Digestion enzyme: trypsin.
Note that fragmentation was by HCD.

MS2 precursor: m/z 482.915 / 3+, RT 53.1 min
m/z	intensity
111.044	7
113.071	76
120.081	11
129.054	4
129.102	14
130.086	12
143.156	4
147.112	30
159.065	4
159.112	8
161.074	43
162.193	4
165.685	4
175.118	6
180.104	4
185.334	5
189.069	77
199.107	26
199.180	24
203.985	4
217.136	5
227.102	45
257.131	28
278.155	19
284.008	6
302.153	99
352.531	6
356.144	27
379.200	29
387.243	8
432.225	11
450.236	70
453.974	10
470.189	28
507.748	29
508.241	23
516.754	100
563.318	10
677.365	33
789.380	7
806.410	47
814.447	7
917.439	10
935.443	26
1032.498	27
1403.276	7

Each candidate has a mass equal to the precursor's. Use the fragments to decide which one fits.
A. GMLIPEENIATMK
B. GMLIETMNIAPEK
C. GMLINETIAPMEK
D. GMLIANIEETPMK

Best fit: A

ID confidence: 99%
Annotated peaks:
129.102	y_1-H2O
130.086	y_1-NH3
147.112	y_1
161.074	a_2
189.069	b_2
199.107	int PE-CO
227.102	int PE
278.155	y_2
302.153	b_3
356.144	int PEE
379.200	y_3
432.225	y_4-H2O
450.236	y_4
470.189	int PEEN
507.748	y_9-H2O^2
508.241	y_9-NH3^2
516.754	y_9^2
563.318	y_5
677.365	y_6
789.380	y_7-NH3
806.410	y_7
917.439	y_8-H2O
935.443	y_8
1032.498	y_9